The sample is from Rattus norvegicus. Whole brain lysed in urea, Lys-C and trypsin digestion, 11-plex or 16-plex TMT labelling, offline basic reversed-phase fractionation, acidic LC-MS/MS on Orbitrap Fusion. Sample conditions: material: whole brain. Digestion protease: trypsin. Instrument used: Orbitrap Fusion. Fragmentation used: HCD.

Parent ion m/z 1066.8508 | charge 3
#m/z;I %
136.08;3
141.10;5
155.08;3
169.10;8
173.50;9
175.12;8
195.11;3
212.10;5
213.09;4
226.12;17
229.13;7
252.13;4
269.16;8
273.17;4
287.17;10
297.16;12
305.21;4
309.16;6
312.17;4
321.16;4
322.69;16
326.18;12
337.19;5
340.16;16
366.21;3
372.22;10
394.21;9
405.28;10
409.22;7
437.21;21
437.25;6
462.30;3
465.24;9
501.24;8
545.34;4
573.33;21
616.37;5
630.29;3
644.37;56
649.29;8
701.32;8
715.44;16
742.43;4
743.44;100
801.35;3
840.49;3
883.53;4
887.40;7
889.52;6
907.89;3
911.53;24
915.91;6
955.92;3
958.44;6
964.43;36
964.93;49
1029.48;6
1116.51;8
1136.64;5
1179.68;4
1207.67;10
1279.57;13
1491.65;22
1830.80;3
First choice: (+304.21)-M(+15.99)GQAVPAPAGAPPGGQPDYSAAWAEYYR
Estimated probability: 0.90
Other candidates: -
Modifications: a TMTpro tag on the N-terminus and oxidation on M1; Theoretical neutral mass: 3197.5201 Da; Precursor mass error: +3.3 ppm; Matched intensity: 74%; Protein match: Far upstream element-binding protein 1 (Fubp1, Q32PX7); Position in protein: 588-615; Protein's organism: Rattus norvegicus; Observed mass: 3197.531 Da; Order not fixed by the main ion series: M1-A11, P13-Q16, P17-D18
Annotated peaks:
mz,ion
175.12,y1
501.24,y3
630.29,y4
701.32,y5
887.40,y6
958.44,y7
1029.48,y8
1116.51,y9
1279.57,y10
1491.65,y12
1830.80,y16
915.91,y16^2+
964.43,y17^2+
321.16,y2-NH3
801.35,y13-H2O^2+
955.92,y17-NH3^2+
573.33,b3-CH4SO
644.37,b4-CH4SO
743.44,b5-CH4SO
840.49,b6-CH4SO
911.53,b7-CH4SO
1136.64,b10-CH4SO
1207.67,b11-CH4SO
212.10,int(PGG)
226.12,int(PAG)
252.13,int(PPG)
297.16,int(APAG)
309.16,int(PPGG)
337.19,int(PAPA)
340.16,int(PGGQ)
394.21,int(PAPAG)
437.21,int(PPGGQ)
465.24,int(PAPAGA)
136.08,immonium Y
305.21,whole tag
964.93,y17^2+ M+1